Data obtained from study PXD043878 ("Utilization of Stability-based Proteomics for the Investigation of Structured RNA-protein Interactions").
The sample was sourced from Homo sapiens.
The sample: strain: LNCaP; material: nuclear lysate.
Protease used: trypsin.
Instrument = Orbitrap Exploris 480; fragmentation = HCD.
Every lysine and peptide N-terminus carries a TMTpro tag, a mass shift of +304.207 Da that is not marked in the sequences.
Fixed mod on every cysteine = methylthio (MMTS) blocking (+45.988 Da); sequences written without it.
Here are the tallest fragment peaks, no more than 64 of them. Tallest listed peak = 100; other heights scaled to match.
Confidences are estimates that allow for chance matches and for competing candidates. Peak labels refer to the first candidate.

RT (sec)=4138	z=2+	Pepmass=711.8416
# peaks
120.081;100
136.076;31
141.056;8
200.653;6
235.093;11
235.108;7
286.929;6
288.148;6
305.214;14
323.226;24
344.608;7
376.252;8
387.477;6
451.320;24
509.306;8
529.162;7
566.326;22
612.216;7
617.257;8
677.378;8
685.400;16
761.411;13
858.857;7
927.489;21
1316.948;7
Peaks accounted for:
120.081 → immonium F
235.093 → y2
305.214 → tag ion
509.306 → b2
566.326 → b3
927.489 → b6
Leading candidate: GFGFVDFNSE [70%]
Measured neutral mass: 1421.669 Da